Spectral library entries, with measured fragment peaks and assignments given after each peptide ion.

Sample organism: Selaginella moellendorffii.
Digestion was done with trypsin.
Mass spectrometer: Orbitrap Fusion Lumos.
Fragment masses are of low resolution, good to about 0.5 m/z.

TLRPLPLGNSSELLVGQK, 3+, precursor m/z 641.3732
<pre>
[482.23,12]
[491.68,23]
[518.49,10]
[525.37,14] (b10++)
[526.40,15]
[535.33,30]
[536.07,14]
[539.28,14]
[544.57,10]
[548.50,9]
[560.61,20]
[564.25,10]
[566.06,18]
[568.61,15]
[569.35,12]
[574.45,36]
[575.42,14]
[577.51,25]
[581.34,14] (b5)
[582.56,9]
[585.25,12]
[604.43,20]
[605.79,16]
[608.74,10]
[612.59,9]
[614.24,15]
[615.25,13]
[617.45,12]
[620.34,9]
[622.80,23] (y12++)
[623.73,62]
[624.51,23]
[625.73,12]
[626.59,10]
[629.42,58]
[630.30,22]
[631.59,49]
[632.65,100]
[633.60,15]
[635.01,11]
[657.55,14] (y6)
[689.87,10] (b13++)
[717.72,11]
[746.79,21]
[754.66,15]
[770.67,10]
[786.82,17]
[787.82,18]
[796.33,25]
[797.06,9]
[800.37,9]
[824.91,11]
[847.50,10]
[854.64,12] (y16++)
[865.52,10]
[866.84,12]
[873.72,10]
[874.64,19]
[884.70,10]
[888.79,28] (b17++)
[910.59,10]
[1068.76,33]
[1069.79,22]
[1070.76,15]
</pre>
How sure: 99%